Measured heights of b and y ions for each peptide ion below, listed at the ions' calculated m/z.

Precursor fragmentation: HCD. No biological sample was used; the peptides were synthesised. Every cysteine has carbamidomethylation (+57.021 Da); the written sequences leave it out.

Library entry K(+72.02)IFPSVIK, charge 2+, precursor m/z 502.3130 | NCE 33
147.113 244 y(1)
260.197 173 y(2)
272.179 30 y(5)^2
314.207 305 b(2)
359.265 58 y(3)
446.297 83 y(4)
461.276 140 b(3)
543.350 497 y(5)
645.361 22 b(5)
690.419 999 y(6)
744.429 28 b(6)
803.503 165 y(7)

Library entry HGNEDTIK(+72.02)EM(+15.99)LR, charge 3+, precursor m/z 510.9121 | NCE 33
175.119 632 y(1)
195.088 78 b(2)
288.203 999 y(2)
309.131 25 b(3)
438.173 29 b(4)
553.200 48 b(5)
564.281 52 y(4)
654.248 60 b(6)
764.397 72 y(5)

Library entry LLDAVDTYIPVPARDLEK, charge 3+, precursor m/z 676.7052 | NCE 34
147.113 74 y(1)
227.175 83 b(2)
342.202 104 b(3)
389.239 8 y(3)
413.239 44 b(4)
414.732 30 y(7)^2
512.308 12 b(5)
512.793 74 y(9)^2
569.335 18 y(10)^2
627.335 9 b(6)
701.390 23 y(12)^2
758.904 33 y(13)^2
808.438 30 y(14)^2
828.457 211 y(7)
843.957 24 y(15)^2
891.446 9 b(8)
901.470 51 y(16)^2
927.526 17 y(8)
958.012 19 y(17)^2
1024.579 999 y(9)
1137.663 110 y(10)
1300.726 45 y(11)
1401.774 22 y(12)
1516.801 28 y(13)

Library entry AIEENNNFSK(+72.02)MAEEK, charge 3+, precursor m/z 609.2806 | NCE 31
147.113 276 y(1)
185.128 548 b(2)
276.155 234 y(2)
314.171 152 b(3)
404.199 30 y(6)^2
405.198 180 y(3)
443.214 60 b(4)
447.715 36 y(7)^2
476.235 363 y(4)
521.250 72 y(8)^2
557.257 59 b(5)
607.276 490 y(5)
671.299 147 b(6)
675.803 6 b(11)^2
756.835 7 y(12)^2
785.342 139 b(7)
807.392 426 y(6)
894.424 999 y(7)
932.411 39 b(8)
1019.443 9 b(9)
1041.492 65 y(8)
1155.535 28 y(9)
1219.559 17 b(10)
1269.578 4 y(10)
1350.599 16 b(11)
1512.663 14 y(12)

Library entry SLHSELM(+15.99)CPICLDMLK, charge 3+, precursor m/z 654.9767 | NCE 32
147.113 800 y(1)
201.123 578 b(2)
260.197 192 y(2)
310.178 9 y(5)^2
334.174 223 b(6)^2
338.182 200 b(3)
391.237 185 y(3)
407.692 352 b(7)^2
425.214 458 b(4)
487.707 36 b(8)^2
506.264 374 y(4)
554.257 267 b(5)
575.277 97 y(9)^2
619.348 329 y(5)
667.341 665 b(6)
786.846 228 b(13)^2
813.374 41 y(13)^2
814.376 999 b(7)
974.407 81 b(8)
1071.460 43 b(9)

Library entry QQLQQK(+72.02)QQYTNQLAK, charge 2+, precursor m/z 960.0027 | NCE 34
147.113 327 y(1)
218.150 642 y(2)
257.124 999 b(2)
331.234 291 y(3)
370.208 744 b(3)
459.293 259 y(4)
498.267 180 b(4)
573.336 384 y(5)
626.326 147 b(5)
674.383 587 y(6)
826.442 133 b(6)
837.446 648 y(7)
965.505 334 y(8)
1093.564 547 y(9)
1293.680 566 y(10)
1421.738 281 y(11)
1662.881 121 y(13)

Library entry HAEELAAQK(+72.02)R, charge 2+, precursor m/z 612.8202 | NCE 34
175.119 469 y(1)
209.103 830 b(2)
338.146 91 b(3)
467.188 114 b(4)
574.331 153 y(4)
645.368 245 y(5)
651.310 62 b(6)
758.452 217 y(6)
850.405 64 b(8)
887.495 352 y(7)
1016.537 999 y(8)
1087.574 922 y(9)

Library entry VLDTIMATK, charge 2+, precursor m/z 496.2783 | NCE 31
147.113 96 y(1)
213.160 322 b(2)
225.623 1 y(4)^2
248.160 139 y(2)
319.198 145 y(3)
328.187 67 b(3)
332.689 4 y(6)^2
390.202 2 y(7)^2
429.234 18 b(4)
446.744 10 y(8)^2
450.238 210 y(4)
542.318 4 b(5)
563.322 76 y(5)
664.370 224 y(6)
673.359 1 b(6)
744.396 3 b(7)
779.397 999 y(7)
892.481 299 y(8)

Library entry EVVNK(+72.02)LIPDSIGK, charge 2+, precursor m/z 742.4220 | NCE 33
147.113 36 y(1)
204.134 99 y(2)
229.118 200 b(2)
317.218 41 y(3)
328.187 25 b(3)
404.250 117 y(4)
442.230 65 b(4)
519.277 35 y(5)
521.811 11 y(9)^2
578.832 10 y(10)^2
616.330 999 y(6)
642.346 65 b(5)
729.414 313 y(7)
755.430 19 b(6)
842.498 276 y(8)
868.514 14 b(7)
1042.614 97 y(9)
1156.657 156 y(10)
1167.626 19 b(10)
1255.726 44 y(11)

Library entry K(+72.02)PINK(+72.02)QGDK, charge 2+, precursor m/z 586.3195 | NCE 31
147.113 999 y(1)
262.140 177 y(2)
298.176 315 b(2)
319.161 111 y(3)
411.260 373 b(3)
437.735 160 y(7)^2
447.220 93 y(4)
486.261 533 y(8)^2
525.303 107 b(4)
647.336 162 y(5)
761.379 470 y(6)
853.478 6 b(6)
874.463 261 y(7)
971.516 572 y(8)
1025.526 40 b(8)